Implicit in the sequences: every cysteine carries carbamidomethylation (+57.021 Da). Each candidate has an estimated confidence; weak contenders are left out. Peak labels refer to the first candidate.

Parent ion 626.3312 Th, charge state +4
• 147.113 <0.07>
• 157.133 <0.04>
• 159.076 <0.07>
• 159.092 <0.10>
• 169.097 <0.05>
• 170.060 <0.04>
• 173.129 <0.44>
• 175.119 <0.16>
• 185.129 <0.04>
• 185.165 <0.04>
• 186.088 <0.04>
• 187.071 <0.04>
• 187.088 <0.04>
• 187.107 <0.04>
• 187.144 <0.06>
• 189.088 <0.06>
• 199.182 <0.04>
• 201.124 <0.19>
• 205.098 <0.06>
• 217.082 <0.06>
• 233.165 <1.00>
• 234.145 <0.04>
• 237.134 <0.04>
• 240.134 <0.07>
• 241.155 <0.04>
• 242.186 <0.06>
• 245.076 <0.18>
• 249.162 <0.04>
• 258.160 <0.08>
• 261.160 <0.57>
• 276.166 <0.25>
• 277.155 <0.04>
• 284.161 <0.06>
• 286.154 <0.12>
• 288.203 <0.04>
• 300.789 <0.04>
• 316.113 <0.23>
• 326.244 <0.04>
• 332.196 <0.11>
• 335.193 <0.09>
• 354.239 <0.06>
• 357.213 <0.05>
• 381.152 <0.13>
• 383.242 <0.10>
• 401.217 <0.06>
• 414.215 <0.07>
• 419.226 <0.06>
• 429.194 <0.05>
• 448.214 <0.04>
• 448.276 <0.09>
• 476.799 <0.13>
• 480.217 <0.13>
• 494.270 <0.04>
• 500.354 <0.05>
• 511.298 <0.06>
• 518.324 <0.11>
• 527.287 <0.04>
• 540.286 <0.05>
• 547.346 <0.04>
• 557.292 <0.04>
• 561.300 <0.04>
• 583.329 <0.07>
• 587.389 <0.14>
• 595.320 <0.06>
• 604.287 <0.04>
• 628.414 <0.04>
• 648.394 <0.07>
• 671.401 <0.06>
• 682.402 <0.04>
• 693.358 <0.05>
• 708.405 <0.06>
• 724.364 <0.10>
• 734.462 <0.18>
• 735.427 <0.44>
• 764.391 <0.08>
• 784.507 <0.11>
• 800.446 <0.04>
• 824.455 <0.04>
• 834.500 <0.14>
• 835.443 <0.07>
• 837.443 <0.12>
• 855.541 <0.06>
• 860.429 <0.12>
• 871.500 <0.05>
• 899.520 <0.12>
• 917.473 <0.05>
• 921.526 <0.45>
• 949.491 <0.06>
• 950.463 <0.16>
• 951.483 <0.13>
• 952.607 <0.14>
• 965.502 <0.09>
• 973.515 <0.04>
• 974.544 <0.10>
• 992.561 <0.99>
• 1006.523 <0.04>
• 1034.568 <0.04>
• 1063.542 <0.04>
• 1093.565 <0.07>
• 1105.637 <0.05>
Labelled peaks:
* 175.119 = y1 +R
* 288.203 = y2 +L
* 500.354 = y4 +LV
* 587.389 = y5 +S
* 734.462 = y6 +F
* 871.500 = y7 +H
* 1034.568 = y8 +Y
* 860.429 = y15 2+
* 973.515 = y17 2+ +LL
* 242.186 = b2 +LK
* 357.213 = b3 +D
* 557.292 = b5 +EA
Call: LKDEALLGSSHDTTYHFSLVLR - very likely, 90%
Modifications: none; Theoretical neutral mass: 2501.2914 Da; Error: +1.7 ppm; Matched intensity: 9%; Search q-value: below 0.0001; Organism: Rattus norvegicus; Precursor neutral mass: 2501.296 Da; Order not fixed by the main ion series: L1-K2, E4-A5, G8-T14, L19-V20
Probably mixed in: FLASVSTVLTSK/2 at m/z 626.86, with y1 147.113, y2 234.145, b2 261.160, b3 332.196, y3 335.193, b4 419.226, y4 448.276, y5 547.346, y6 648.394, y7 735.427, y9 921.526, y10 992.561

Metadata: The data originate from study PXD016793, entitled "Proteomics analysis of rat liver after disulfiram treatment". The sample derives from Rattus norvegicus. Experimental condition: strain: Sprague-Dawley; material: liver; treatment: disulfiram; dose: 100 mg/kg body weight; medium: standard diet; time: 12 weeks. The digest was prepared with trypsin. Acquired on Q Exactive with HCD.